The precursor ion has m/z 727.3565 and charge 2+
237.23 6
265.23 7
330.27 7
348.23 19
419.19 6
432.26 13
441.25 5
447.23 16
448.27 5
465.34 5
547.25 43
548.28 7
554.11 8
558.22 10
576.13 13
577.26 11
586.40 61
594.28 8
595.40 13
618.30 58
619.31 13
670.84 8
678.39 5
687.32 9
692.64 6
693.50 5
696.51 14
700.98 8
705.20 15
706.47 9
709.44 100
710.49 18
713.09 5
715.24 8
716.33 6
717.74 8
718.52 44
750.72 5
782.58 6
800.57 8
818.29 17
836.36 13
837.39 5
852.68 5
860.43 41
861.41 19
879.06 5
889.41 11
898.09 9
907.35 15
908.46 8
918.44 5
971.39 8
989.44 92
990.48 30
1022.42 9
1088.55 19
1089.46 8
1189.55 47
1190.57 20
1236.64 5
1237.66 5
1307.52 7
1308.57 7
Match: YTTVEELADDVAK
Estimated confidence: 99%
Mods: none | Backbone bonds with an ion: 9 of 12 | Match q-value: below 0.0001 | Order taken from the database: Y1-T2, E6-L7, D10-V11
Marked peaks:
y4	432.26
y5	547.25
y6	618.30
y8	860.43
y9	989.44
y10	1088.55
y11	1189.55
y11^2	595.40
b2	265.23
b4	465.34
b5	594.28
b7	836.36
b8	907.35
b9	1022.42
b11	1236.64
b12	1307.52
y9-H2O	971.39
y11-H2O^2	586.40
b3-H2O	348.23
b4-H2O	447.23
b5-H2O	576.13
b6-H2O	705.20
b7-H2O	818.29
b8-H2O	889.41
a2	237.23
parent-H2O^2	718.52
b4-H2O iso1	448.27
y5 iso1	548.28
y6 iso1	619.31
b7 iso1	837.39
y8 iso1	861.41
b8 iso1	908.46
y9 iso1	990.48
y10 iso1	1089.46
y11 iso1	1190.57
b11 iso1	1237.66

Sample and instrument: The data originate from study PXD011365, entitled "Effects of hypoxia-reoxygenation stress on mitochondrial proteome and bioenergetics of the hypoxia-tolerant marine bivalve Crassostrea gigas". Species sampled: Magallana gigas. Digestion of the proteins employed trypsin. MS2 resolution: low (0.5 m/z tolerance).